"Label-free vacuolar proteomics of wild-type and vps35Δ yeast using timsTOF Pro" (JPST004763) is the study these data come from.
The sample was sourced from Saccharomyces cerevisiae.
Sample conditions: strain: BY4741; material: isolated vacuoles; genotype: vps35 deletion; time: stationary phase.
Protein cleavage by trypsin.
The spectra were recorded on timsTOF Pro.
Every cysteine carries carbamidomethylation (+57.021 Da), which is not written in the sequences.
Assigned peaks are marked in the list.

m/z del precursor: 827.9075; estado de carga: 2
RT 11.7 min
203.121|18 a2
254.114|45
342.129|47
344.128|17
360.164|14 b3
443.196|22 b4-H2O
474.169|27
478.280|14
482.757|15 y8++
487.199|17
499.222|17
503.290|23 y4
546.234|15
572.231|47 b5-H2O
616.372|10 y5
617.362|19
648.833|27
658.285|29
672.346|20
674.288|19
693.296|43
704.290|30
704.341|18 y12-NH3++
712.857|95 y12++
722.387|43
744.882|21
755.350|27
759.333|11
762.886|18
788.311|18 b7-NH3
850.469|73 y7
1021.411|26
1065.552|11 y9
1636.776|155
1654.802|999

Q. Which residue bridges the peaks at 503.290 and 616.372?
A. Taking the difference yields 113.082, in agreement with leucine or isoleucine (L/I), residue mass 113.084.

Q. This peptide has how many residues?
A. A total of 14 residues.

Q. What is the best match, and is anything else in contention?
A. MVETETNPHLNIEK
Estimated confidence: 0.99

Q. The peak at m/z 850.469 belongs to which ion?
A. m/z 850.469 is assigned as y7, that is, the last 7 residues (PHLNIEK), charge 1+.

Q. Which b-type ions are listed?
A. b3.

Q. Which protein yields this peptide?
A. Putative uncharacterized protein YHR045W (YHR045W, P38775), residues 489 to 502.

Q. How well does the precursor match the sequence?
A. Error -1.7 ppm vs. calculated m/z 827.9089.